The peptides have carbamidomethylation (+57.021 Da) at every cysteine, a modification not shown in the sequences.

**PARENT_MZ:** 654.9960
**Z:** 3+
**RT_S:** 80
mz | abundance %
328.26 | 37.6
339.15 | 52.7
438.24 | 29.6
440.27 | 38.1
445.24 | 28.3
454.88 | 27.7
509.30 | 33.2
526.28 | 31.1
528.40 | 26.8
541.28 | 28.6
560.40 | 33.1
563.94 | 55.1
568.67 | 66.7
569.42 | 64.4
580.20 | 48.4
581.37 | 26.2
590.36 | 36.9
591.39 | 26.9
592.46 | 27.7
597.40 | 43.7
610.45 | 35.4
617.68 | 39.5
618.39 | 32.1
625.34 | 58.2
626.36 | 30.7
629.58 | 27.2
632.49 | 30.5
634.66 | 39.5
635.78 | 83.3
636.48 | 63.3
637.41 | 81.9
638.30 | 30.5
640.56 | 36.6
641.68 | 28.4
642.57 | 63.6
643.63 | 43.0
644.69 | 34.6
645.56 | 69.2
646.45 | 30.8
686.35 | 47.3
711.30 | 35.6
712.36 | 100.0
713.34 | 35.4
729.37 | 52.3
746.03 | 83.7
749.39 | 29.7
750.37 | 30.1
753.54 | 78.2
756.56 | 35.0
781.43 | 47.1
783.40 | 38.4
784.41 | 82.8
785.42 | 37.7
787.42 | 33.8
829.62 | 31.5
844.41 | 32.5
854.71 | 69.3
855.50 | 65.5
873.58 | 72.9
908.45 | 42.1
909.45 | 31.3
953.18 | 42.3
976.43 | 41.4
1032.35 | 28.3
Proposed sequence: EGATVTGLDMGFEPLQVAK (prob. 90%)
Modifications: none
Elemental formula: C86H139N21O29S
Calculated mass: 1961.9768 Da
Precursor mass error: -5.4 ppm
Explained intensity: 19%
Precursor neutral mass: 1961.966 Da
Order taken from the database: E1-V5, T6-L8, M10-G11, E13-L15, Q16-V17, A18-K19
Identified fragments: 445.24 y4+ | 541.28 b6-H2O+ or y5-NH3+ | 560.40 y10++ | 590.36 b12++ | 617.68 y11++ | 729.37 b8+ | 753.54 y14++ | 784.41 y7+ | 785.42 y7+ isotope | 844.41 b9+ | 873.58 b17++ | 1032.35 b11+

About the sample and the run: Protease for the digest: trypsin. Acquisition was done on LTQ Orbitrap Velos. Fragments were measured at unit resolution, so match them within 0.5 m/z.